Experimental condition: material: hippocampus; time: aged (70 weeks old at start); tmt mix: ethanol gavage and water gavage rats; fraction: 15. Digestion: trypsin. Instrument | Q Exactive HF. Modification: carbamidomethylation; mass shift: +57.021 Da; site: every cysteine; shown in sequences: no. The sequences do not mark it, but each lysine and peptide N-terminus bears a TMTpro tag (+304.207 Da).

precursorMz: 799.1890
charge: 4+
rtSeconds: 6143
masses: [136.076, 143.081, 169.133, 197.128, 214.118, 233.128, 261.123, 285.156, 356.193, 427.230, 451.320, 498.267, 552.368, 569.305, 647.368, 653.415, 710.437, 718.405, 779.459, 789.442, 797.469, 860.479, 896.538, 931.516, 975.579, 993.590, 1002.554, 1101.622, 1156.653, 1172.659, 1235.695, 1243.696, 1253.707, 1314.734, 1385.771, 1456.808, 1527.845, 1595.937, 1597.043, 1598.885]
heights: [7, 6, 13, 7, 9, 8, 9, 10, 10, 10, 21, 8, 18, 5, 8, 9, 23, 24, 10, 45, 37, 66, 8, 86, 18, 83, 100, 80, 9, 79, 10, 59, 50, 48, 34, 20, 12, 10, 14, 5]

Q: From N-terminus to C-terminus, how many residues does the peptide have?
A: Number of residues: 30.

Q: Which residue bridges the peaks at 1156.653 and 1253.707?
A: With a residue mass of 97.053, proline (P) matches the gap of 97.054.

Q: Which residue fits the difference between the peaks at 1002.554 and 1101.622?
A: Subtraction gives 99.068, which matches the residue mass of valine (V) (99.068).

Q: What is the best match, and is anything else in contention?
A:
1. EAAAAAAAAVAAAAAAAAAAEPYPVSGTTK [98%]

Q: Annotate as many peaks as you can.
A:
451.320: y1+ +K
552.368: y2+ +T
653.415: y3+ +T
710.437: y4+ +G
797.469: y5+ +S
896.538: y6+ +V
993.590: y7+ +P
1156.653: y8+ +Y
1253.707: y9+ +P
647.368: b4+
718.405: b5+ +A
789.442: b6+ +A
860.479: b7+ +A
931.516: b8+ +A
1002.554: b9+ +A
1101.622: b10+ +V
1172.659: b11+ +A
1243.696: b12+ +A
1314.734: b13+ +A
1385.771: b14+ +A
1456.808: b15+ +A
1527.845: b16+ +A
1598.885: b17+ +A
779.459: y5-H2O+
975.579: y7-H2O+
1235.695: y9-H2O+
143.081: int AA
169.133: int PV-CO
197.128: int PV
214.118: int AAA
233.128: int PY-CO
261.123: int PY
285.156: int AAAA
136.076: immonium Y

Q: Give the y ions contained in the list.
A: y1, y2, y3, y4, y5, y6, y7, y8 and y9.